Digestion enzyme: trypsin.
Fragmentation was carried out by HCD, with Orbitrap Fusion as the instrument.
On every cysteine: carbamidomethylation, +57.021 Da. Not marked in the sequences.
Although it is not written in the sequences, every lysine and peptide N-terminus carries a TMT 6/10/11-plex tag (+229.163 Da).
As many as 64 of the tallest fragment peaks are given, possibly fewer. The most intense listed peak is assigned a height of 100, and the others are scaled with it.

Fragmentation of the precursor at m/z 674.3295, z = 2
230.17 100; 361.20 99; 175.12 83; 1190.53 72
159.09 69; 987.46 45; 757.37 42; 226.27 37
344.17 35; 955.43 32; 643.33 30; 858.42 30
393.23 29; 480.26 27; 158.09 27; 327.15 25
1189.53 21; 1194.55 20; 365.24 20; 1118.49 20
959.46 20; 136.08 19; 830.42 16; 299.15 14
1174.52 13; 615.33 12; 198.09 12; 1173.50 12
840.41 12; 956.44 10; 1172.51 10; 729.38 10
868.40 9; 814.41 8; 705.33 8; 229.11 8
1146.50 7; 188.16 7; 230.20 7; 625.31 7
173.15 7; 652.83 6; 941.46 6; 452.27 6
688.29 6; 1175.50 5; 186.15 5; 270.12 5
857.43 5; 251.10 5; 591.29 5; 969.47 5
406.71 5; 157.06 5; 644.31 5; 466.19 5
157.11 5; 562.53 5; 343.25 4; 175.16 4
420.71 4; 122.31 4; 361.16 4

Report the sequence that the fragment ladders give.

For the precursor at m/z 674.3295 in charge state 2+, the neutral mass is 1346.644 Da.

We read the y series from the C-terminus, starting from water plus a proton (19.018):
y1 175.12: +156.10 = R
y2 361.20: +186.08 = W
y4 591.29: +230.09 = a mass that would fit E + T, or M + V
y5 705.33: +114.04 = N
y6 868.40: +163.07 = Y
y7 955.43: +87.03 = S
How far from the last y ion to MH+? 392.22 = Y with the terminal +229.16

Reading from the N-terminal end, the b series starts at a proton (1.007):
b1 393.23: +392.22 = Y with the terminal +229.16
b2 480.26: +87.03 = S
b3 643.33: +163.07 = Y
b4 757.37: +114.04 = N
b5 858.42: +101.05 = T
b6 987.46: +129.04 = E
Beyond the last b ion, up to the whole peptide (MH+, less water): 342.18 = a mass that would fit R + W

Assigned peptide YSYNTEWR, theoretical mass 1346.646 Da.

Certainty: 0.99
Fragment ions: Y immonium = 136.08 | y1-H2O = 157.11 | y1-NH3 = 158.09 | W immonium = 159.09 | y1 = 175.12 | intact tag = 230.17 | int. SY = 251.10 | y2-NH3 = 344.17 | y2 = 361.20 | a1 = 365.24 | b1 = 393.23 | a2 = 452.27 | int. SYNT = 466.19 | b2 = 480.26 | y4 = 591.29 | a3 = 615.33 | b3-H2O = 625.31 | b3 = 643.33 | y5 = 705.33 | a4 = 729.38 | b4 = 757.37 | a5 = 830.42 | b5-H2O = 840.41 | b5 = 858.42 | y6 = 868.40 | y7 = 955.43 | a6 = 959.46 | b6 = 987.46